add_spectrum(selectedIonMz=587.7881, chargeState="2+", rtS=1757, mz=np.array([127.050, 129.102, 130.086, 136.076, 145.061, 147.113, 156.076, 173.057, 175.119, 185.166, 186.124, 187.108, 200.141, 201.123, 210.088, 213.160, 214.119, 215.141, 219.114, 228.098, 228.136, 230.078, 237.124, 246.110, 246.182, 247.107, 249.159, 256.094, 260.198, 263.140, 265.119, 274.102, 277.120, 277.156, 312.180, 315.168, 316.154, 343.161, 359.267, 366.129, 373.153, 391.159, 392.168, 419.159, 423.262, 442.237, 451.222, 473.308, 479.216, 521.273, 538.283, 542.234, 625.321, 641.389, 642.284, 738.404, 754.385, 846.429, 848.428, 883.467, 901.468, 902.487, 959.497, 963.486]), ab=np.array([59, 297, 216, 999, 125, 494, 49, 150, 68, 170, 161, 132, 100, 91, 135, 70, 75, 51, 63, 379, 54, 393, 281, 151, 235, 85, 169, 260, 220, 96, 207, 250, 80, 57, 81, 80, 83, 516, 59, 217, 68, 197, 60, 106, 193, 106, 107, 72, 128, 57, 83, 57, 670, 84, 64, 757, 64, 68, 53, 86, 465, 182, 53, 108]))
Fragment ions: y1-H2O = 129.10 | y1-NH3 = 130.09 | imm(Y) = 136.08 | a2 = 145.06 | y1 = 147.11 | b2 = 173.06 | int. LS = 201.12 | int. TY-CO = 237.12 | a3 = 246.11 | int. TY-H2O = 247.11 | int. YL-CO = 249.16 | b3-H2O = 256.09 | y2 = 260.20 | int. TY = 265.12 | b3 = 274.10 | int. YL = 277.16 | int. SDY = 366.13 | b4-H2O = 419.16 | y3 = 423.26 | y7-H2O^2 = 442.24 | int. YLSD = 479.22 | y9-H2O^2 = 521.27 | y4 = 538.28 | y5 = 625.32 | y6 = 738.40 | y7-H2O = 883.47 | y7 = 901.47
ID: DGTYLSDYIK
Probability correct: 0.99
Modified residues: none
Molecular formula: C53H79N11O19
Bond coverage: 8 of 9
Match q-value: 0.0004

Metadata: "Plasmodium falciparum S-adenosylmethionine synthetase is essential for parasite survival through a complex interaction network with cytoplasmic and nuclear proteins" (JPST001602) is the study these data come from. Experimental condition: organism: Plasmodium falciparum; strain: NF54; extract: streptavidin pull-down of biotinylated proteins; method: nanoLC-MS/MS Orbitrap Exploris 480 DDA positive mode. Peptides were generated by digestion with trypsin. Fragmentation = HCD.